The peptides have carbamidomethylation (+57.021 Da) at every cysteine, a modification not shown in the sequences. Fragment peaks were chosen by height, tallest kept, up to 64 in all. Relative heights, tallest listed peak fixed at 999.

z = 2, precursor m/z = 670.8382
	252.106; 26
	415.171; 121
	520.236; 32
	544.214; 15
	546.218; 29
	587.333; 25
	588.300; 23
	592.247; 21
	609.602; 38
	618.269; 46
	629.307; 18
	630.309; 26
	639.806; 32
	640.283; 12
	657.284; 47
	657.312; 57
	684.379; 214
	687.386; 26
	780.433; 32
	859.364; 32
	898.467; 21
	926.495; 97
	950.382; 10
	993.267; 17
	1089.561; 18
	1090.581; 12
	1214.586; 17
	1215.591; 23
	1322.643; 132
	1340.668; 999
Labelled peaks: 252.11: b2; 415.17: b3; 520.24: int NYEI; 544.21: b4; 587.33: y6; 640.28: b5-NH3; 657.31: b5; 684.38: y7; 780.43: y8-NH3; 926.50: y9; 1089.56: y10; 1340.67: precursor
Hits:
#1 HNYEIPGIGGQR [good, 90%]
Modified residues: none | Formula: C58H89N19O18 | Theoretical neutral mass: 1339.6633 Da | Share of listed intensity explained: 74% | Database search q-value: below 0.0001

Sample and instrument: The sample was obtained from Flavobacterium johnsoniae. Sample details: medium: CYE medium. Digest: trypsin. Analysis was carried out on timsTOF Pro.